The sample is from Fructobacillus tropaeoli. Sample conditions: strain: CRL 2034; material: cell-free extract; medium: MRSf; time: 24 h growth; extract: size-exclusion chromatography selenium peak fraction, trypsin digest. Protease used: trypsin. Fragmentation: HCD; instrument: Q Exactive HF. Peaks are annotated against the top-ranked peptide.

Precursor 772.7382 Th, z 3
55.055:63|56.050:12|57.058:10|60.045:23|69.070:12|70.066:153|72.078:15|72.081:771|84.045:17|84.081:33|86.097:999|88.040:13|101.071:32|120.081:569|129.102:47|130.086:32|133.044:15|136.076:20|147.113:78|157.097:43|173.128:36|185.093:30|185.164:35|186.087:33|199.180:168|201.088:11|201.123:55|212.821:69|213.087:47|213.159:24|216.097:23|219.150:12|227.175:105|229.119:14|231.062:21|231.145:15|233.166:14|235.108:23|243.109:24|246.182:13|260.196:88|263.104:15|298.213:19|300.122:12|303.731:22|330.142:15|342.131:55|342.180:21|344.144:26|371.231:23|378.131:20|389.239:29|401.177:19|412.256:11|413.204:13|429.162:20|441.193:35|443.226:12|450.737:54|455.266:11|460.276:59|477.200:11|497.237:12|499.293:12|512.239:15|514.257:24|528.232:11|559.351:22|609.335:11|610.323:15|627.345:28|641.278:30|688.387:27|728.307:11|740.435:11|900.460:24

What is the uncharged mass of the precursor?
A neutral mass of 2315.193 Da follows from (m/z − 1.00728) × 3.

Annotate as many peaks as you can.
147.113 [y1]; 260.196 [y2]; 389.239 [y3]; 460.276 [y4]; 559.351 [y5]; 688.387 [y6]; 900.460 [y8]; 450.737 [y8^2]; 227.175 [b2]; 298.213 [b3]; 412.256 [b4]; 627.345 [b6]; 740.435 [b7]; 129.102 [y1-H2O]; 130.086 [y1-NH3]; 371.231 [y3-H2O]; 609.335 [b6-H2O]; 610.323 [b6-NH3]; 199.180 [a2]; 157.097 [int(SP-CO)]; 173.128 [int(LS-CO)]; 185.093 [int(SP)]; 185.164 [int(VL-CO)]; 186.087 [int(AN)]; 201.088 [int(AE)]; 201.123 [int(LS)]; 213.087 [int(PD)]; 213.159 [int(VL)]; 216.097 [int(SQ)]; 229.119 [int(ID)]; 231.062 [int(DD)]; 235.108 [int(DF-CO)]; 263.104 [int(DF)]; 330.142 [int(NSQ)]; 342.131 [int(PDE)]; 344.144 [int(IDD)]; 378.131 [int(DDF)]; 401.177 [int(ANSQ)]; 413.204 [int(LSPD)]; 429.162 [int(SPDE)]; 443.226 [int(NSQI)]; 477.200 [int(DDFV)]; 512.239 [int(PDEVA)]; 641.278 [int(PDEVAE)]; 60.045 [S immonium]; 70.066 [P immonium]; 72.081 [V immonium]; 84.045 [E-H2O immonium]; 84.081 [K-NH3 immonium]; 86.097 [L/I immonium]; 88.040 [D immonium]; 101.071 [Q immonium]; 120.081 [F immonium]

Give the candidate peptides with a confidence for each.
IIANSQIDDFVLSPDEVAEIK - confident